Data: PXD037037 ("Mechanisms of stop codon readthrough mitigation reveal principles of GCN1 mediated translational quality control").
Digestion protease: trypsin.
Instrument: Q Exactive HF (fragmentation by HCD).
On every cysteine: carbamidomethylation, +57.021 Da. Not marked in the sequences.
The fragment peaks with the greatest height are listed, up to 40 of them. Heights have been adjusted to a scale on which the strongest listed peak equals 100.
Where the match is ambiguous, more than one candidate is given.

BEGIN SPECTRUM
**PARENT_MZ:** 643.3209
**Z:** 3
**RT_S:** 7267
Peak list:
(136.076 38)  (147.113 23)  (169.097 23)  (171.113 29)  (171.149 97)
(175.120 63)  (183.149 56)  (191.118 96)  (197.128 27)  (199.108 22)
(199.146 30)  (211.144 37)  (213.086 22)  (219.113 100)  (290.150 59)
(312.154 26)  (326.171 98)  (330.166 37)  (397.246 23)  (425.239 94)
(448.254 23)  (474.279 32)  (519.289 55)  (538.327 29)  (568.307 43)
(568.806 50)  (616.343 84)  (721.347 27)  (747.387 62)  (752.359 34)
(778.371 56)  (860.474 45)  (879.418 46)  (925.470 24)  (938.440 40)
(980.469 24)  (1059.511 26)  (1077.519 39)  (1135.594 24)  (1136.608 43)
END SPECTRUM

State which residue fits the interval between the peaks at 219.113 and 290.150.
Measured gap 71.037 versus residue mass 71.037: a match to alanine (A).

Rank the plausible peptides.
FAAFALTEPTTGSDASSVR
How sure: 99%

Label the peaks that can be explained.
175.120 y1+, 448.254 y4+, 519.289 y5+, 721.347 y7+, 778.371 y8+, 879.418 y9+, 980.469 y10+, 1077.519 y11+, 219.113 b2+, 290.150 b3+, 1059.511 y11-H2O+, 191.118 a2+

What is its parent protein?
Very long-chain specific acyl-CoA dehydrogenase, mitochondrial (acdh-12, Q19057, Caenorhabditis elegans), residues 180 to 198.

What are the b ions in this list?
b2 and b3.